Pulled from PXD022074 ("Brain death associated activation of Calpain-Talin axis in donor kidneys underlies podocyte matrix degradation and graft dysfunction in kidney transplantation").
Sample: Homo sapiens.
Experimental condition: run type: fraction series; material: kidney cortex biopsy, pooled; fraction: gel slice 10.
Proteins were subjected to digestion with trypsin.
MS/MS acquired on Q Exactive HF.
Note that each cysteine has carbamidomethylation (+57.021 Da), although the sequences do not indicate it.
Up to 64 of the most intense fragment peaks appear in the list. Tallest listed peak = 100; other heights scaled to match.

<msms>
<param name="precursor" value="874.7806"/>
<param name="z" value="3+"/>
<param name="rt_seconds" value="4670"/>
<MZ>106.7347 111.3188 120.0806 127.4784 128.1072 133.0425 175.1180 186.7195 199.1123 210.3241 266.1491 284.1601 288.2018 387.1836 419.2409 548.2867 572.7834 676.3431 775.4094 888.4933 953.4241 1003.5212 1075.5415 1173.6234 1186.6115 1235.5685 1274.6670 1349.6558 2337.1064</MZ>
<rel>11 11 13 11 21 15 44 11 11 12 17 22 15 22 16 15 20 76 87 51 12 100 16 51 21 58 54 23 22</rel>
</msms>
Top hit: [+42.0106]-LQVEHPVTECITGLDLVQEMIR
Match confidence: strong, 85%
Formula: C113H188N30O37S2
Intensity explained: 79%
Organism: Homo sapiens
Residues whose order the peaks leave open: L1-Q2, V3-E9, G13-L14
Labelled peaks:
128.1072	a1
133.0425	immonium C(cam)
175.1180	y1
266.1491	b2-H2O
284.1601	b2
288.2018	y2
387.1836	int(TGLD)
419.2409	y3
548.2867	y4
676.3431	y5
775.4094	y6
888.4933	y7
1003.5212	y8
1075.5415	b9
1173.6234	y10
1235.5685	b10
1274.6670	y11